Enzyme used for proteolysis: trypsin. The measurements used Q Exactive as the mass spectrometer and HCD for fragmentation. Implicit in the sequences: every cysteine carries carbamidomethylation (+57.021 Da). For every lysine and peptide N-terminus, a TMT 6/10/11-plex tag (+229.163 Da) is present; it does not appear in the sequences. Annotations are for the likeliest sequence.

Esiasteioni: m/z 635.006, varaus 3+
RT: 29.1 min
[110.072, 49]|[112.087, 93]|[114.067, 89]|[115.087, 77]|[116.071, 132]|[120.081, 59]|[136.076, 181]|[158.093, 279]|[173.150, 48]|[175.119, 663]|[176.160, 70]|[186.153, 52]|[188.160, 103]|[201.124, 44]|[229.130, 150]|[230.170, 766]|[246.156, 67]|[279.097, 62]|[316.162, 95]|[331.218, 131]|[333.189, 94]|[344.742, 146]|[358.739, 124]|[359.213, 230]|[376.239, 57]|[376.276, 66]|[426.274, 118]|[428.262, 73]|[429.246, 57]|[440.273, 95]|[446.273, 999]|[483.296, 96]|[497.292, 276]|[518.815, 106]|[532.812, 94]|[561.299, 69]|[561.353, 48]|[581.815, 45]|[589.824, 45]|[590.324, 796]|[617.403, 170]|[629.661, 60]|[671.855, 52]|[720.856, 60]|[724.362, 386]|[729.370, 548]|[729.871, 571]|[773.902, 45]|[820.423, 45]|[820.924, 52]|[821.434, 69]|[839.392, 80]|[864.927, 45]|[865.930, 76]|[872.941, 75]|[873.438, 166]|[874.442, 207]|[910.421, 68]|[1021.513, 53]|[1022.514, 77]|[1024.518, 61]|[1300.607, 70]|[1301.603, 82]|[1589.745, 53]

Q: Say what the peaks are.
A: 112.087: immonium R-NH3, 136.076: immonium Y, 158.093: y1-NH3, 175.119: y1, 201.124: int. LS, 229.130: y2-NH3, 230.170: cleaved tag, 246.156: y2, 279.097: int. DY, 316.162: y3-NH3, 331.218: a1, 333.189: y3, 358.739: b2++, 359.213: b1, 428.262: y4-H2O, 429.246: y4-NH3, 440.273: b3++, 446.273: y4, 497.292: b4++, 532.812: b5++, 561.299: y5, 581.815: b6-NH3++, 590.324: b6++, 671.855: b7++, 720.856: b8-NH3++, 724.362: y6, 729.370: b8++, 729.871: b8++ isotope, 820.423: b10-H2O++, 820.924: b10-H2O++ isotope, 839.392: y7, 910.421: y8

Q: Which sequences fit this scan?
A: EKYNADYDLSAR (prob. 0.95)

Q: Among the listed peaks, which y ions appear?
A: y1, y2, y3, y4, y5, y6, y7 and y8.

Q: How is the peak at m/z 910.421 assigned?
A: That's y8 at m/z 910.421, in other words the last 8 residues (ADYDLSAR), charge 1+.

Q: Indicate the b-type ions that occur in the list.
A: b1, b2, b3, b4, b5, b6, b7 and b8.